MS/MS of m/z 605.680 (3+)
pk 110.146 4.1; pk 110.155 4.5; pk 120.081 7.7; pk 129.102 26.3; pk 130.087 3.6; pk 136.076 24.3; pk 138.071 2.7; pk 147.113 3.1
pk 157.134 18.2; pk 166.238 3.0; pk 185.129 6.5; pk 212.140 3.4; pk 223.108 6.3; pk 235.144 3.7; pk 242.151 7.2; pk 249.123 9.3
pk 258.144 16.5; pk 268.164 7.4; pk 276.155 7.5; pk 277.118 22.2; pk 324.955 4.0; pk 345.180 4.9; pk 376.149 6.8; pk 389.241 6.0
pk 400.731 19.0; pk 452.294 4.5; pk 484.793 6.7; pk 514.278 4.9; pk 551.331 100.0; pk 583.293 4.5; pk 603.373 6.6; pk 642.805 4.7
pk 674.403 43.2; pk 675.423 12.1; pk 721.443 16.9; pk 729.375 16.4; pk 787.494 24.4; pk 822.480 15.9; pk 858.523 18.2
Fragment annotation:
mz,ion
674.403,y6
129.102,y1-H2O
787.494,y7
858.523,y8
258.144,y2-H2O
729.375,b6
276.155,y2
484.793,y9-H2O++
603.373,y5
389.241,y3
514.278,b9++
130.087,y1-NH3
147.113,y1
First choice: VKKEDEVQAIATLIEK as its M+1 isotope
Posterior probability: 0.90
Elemental formula: C80H140N20O27
Share of listed intensity explained: 36%
Backbone bonds with an ion: 8 of 15
Protein: Coiled-coil domain-containing protein 43 (CCDC43, Q96MW1)
Position in protein: 94-109
Measured neutral mass: 1814.018 Da (M+1 peak)

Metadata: The sample was prepared from Homo sapiens. Digestion: trypsin. MS2 fragmentation method: HCD.